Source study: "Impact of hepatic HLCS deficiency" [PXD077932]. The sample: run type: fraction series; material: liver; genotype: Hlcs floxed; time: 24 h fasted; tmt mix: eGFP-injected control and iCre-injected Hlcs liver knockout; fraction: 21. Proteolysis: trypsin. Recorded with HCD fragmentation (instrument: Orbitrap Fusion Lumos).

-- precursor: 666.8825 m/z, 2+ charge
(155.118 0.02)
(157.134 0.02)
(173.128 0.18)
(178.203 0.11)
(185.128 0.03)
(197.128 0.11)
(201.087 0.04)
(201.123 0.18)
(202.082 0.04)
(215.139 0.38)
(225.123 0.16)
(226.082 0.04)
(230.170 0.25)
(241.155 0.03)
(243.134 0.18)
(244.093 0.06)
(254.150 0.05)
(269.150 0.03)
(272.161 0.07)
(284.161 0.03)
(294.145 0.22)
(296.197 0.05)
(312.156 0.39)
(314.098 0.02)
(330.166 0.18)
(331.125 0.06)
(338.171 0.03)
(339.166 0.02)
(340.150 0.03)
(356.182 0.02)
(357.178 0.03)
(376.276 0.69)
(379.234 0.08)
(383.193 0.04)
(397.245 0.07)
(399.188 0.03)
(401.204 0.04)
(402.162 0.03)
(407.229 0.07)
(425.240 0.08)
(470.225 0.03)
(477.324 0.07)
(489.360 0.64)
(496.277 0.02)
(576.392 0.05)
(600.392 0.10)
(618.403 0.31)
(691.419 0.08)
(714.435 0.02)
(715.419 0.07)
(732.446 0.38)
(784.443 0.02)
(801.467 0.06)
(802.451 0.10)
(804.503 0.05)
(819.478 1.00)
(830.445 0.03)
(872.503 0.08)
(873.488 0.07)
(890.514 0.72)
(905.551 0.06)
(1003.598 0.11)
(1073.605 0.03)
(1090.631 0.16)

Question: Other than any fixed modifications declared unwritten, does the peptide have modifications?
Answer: Yes, the following: a TMT 6/10/11-plex tag on K10.

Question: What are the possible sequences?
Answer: ELSLASNELK(tmt), 99%

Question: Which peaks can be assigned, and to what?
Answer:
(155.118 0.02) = ?
(157.134 0.02) = internal LA-CO
(173.128 0.18) = internal LS-CO
(178.203 0.11) = ?
(185.128 0.03) = internal LA
(197.128 0.11) = ?
(201.087 0.04) = ?
(201.123 0.18) = internal LS
(202.082 0.04) = internal SN
(215.139 0.38) = a2
(225.123 0.16) = b2-H2O
(226.082 0.04) = internal NE-H2O
(230.170 0.25) = tag ion
(241.155 0.03) = ?
(243.134 0.18) = b2
(244.093 0.06) = internal NE
(254.150 0.05) = internal SLA-H2O
(269.150 0.03) = ?
(272.161 0.07) = internal SLA
(284.161 0.03) = ?
(294.145 0.22) = ?
(296.197 0.05) = ?
(312.156 0.39) = b3-H2O
(314.098 0.02) = ?
(330.166 0.18) = b3
(331.125 0.06) = internal SNE
(338.171 0.03) = ?
(339.166 0.02) = internal NEL-H2O
(340.150 0.03) = ?
(356.182 0.02) = ?
(357.178 0.03) = internal NEL
(376.276 0.69) = y1
(379.234 0.08) = ?
(383.193 0.04) = ?
(397.245 0.07) = ?
(399.188 0.03) = ?
(401.204 0.04) = ?
(402.162 0.03) = internal ASNE
(407.229 0.07) = ?
(425.240 0.08) = b4-H2O
(470.225 0.03) = ?
(477.324 0.07) = ?
(489.360 0.64) = y2
(496.277 0.02) = b5-H2O
(576.392 0.05) = ?
(600.392 0.10) = y3-H2O
(618.403 0.31) = y3
(691.419 0.08) = ?
(714.435 0.02) = y4-H2O
(715.419 0.07) = y4-NH3
(732.446 0.38) = y4
(784.443 0.02) = ?
(801.467 0.06) = y5-H2O
(802.451 0.10) = y5-NH3
(804.503 0.05) = ?
(819.478 1.00) = y5
(830.445 0.03) = ?
(872.503 0.08) = y6-H2O
(873.488 0.07) = y6-NH3
(890.514 0.72) = y6
(905.551 0.06) = ?
(1003.598 0.11) = y7
(1073.605 0.03) = y8-NH3
(1090.631 0.16) = y8

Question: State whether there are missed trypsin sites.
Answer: Missed sites: 0.

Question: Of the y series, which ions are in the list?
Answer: y1, y2, y3, y4, y5, y6, y7 and y8.

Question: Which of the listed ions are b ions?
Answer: b2 and b3.